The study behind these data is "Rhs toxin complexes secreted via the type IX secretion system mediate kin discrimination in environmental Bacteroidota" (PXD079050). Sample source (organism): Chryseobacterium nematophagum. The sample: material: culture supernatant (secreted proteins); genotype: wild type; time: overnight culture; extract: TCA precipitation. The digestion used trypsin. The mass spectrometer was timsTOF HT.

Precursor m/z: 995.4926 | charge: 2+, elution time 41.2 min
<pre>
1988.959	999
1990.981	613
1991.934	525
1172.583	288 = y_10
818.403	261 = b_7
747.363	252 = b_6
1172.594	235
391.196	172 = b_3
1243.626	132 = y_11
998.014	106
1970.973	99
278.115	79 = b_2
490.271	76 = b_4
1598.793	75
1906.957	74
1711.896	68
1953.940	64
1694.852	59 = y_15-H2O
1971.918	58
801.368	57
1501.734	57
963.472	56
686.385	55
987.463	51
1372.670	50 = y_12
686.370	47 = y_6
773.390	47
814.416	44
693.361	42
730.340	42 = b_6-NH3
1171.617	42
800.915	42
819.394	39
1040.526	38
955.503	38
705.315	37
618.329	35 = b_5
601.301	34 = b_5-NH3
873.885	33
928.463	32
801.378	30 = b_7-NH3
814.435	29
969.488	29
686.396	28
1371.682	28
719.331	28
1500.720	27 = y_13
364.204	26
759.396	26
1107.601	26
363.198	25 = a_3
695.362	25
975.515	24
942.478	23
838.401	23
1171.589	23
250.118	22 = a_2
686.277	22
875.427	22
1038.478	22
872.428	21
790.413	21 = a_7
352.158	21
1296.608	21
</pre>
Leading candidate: NYIVQEAPIM[Oxidation]EPELQ[Deamidated]AK, probability 0.65 / another sequence or form, probability 0.35